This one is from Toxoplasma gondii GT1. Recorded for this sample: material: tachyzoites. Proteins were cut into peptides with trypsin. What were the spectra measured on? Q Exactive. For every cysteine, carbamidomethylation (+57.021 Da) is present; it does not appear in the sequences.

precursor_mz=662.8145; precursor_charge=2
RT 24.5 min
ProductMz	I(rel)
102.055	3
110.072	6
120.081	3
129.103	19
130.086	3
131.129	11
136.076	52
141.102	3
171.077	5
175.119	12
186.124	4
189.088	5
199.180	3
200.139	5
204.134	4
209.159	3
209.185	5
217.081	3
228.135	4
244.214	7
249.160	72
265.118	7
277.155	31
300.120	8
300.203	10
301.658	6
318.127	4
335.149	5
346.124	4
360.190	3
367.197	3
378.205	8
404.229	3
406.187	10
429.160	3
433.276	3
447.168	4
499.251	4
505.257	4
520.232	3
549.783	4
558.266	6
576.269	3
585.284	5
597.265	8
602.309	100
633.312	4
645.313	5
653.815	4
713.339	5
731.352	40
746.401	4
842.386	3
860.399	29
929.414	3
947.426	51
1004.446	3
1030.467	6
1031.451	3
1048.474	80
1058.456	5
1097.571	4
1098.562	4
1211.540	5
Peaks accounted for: 175.119: y1 +R, 335.149: y2 +C, 406.187: y3 +A, 505.257: y4 +V, 602.309: y5 +P, 301.658: y5²⁺, 731.352: y6 +E, 860.399: y7 +E, 947.426: y8 +S, 1048.474: y9 +T, 1211.540: y10 +Y, 277.155: b2 +LY, 378.205: b3 +T, 318.127: y2-NH3, 585.284: y5-NH3, 713.339: y6-H2O, 842.386: y7-H2O, 929.414: y8-H2O, 1030.467: y9-H2O, 1031.451: y9-NH3, 597.265: y10-H2O²⁺, 360.190: b3-H2O, 576.269: b5-H2O, 249.160: a2, 653.815: parent-H2O²⁺, 171.077: TS-H2O internal, 189.088: TS internal, 217.081: SE internal, 265.118: YT internal, 346.124: SEE internal, 102.055: Imm-E, 136.076: Imm-Y
Best candidate: LYTSEEPVACR
Confidence in the match: very high
Could also be: none
Mods: only the fixed ones; Theoretical neutral mass: 1323.6129 Da; Bonds covered: 10 of 10; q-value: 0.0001; Source protein: Ubiquitin carboxyl-terminal hydrolase family 2 protein (TGGT1_289330, S7UQR8); Organism: Toxoplasma gondii; Order not fixed by the main ion series: none